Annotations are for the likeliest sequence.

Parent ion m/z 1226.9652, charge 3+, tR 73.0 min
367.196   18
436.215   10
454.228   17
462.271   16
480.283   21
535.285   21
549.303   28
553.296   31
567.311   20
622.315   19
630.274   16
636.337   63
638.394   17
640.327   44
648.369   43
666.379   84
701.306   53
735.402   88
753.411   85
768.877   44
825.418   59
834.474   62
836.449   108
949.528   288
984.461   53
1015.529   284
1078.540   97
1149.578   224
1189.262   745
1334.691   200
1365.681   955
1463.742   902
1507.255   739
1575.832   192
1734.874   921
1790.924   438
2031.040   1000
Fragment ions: {"y4": 462.271, "y5": 549.303, "y6": 636.337, "y7": 735.402, "y8": 834.474, "y10": 1078.540, "y11": 1149.578, "y12": 1334.691, "y14": 1575.832, "y17": 1790.924, "y20^2": 1015.529, "y29^2": 1463.742, "y30^2": 1507.255, "y35^2": 1734.874, "y36^3": 1189.262, "b5": 480.283, "b6": 567.311, "b7": 666.379, "b8": 753.411, "b10": 949.528, "b7-H2O": 648.369, "int. PPTA": 367.196, "int. PPTAS": 454.228, "int. PPTASV": 553.296, "int. PTESTN": 630.274}
Ranked matches:
#1 LPPTASVSPVPTESTNAPAAGSAIQK(cam)AEDVVSSMLAK	medium, 75%
#2 another sequence or form	very low, 25%
Measured neutral mass: 3677.874 Da

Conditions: The sample material stems from Solanum tuberosum. Sample conditions: material: recombinant protein (GST-StBPA) in vitro kinase reaction; treatment: MBP-StBAK1 kinase domain. The digestion used trypsin. Recorded on Q Exactive.